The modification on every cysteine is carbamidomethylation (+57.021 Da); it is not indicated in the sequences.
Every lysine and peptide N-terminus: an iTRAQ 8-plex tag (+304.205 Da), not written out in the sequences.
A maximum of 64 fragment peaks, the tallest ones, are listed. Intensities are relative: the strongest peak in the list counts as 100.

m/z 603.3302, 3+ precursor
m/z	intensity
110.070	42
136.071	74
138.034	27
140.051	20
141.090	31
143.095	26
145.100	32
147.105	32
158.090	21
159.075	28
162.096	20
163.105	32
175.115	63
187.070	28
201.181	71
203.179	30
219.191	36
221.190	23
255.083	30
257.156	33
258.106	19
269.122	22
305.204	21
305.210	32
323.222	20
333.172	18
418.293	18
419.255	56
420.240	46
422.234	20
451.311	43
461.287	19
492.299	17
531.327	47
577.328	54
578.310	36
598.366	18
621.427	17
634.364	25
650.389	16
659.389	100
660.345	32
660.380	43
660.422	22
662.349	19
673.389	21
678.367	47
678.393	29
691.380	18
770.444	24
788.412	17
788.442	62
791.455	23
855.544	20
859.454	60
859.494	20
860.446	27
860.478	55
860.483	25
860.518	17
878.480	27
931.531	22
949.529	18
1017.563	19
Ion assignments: y5 at 531.327; y7 at 659.389; y8 at 788.412; y9 at 859.454; b1 at 419.255; b3 at 577.328; b4 at 678.367; b5 at 791.455; b6 at 878.480; b7 at 949.529; y1-17 at 158.090; y2-17 at 257.156; b6-18 at 860.478; b7-18 at 931.531; a2 at 492.299; internal AEG at 258.106; cleaved tag at 305.210
Peptide: NTGTLSAAEGAASVVR - 0.99
Intensity explained: 32%
Bond coverage: 9 of 15
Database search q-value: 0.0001
Protein match: (+)-neomenthol dehydrogenase (Ahy_A04g018363, A0A445DDG0)
Residues: 250-265
Species: Arachis hypogaea
Measured neutral mass: 1806.969 Da

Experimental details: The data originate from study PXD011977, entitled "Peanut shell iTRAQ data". The specimen is from Arachis hypogaea. Experimental condition: run type: fraction series; material: shell; extract: high-pH reversed-phase peptide fraction; itraq channels: mixed treatment conditions. Digested with trypsin. Instrument used: TripleTOF 5600.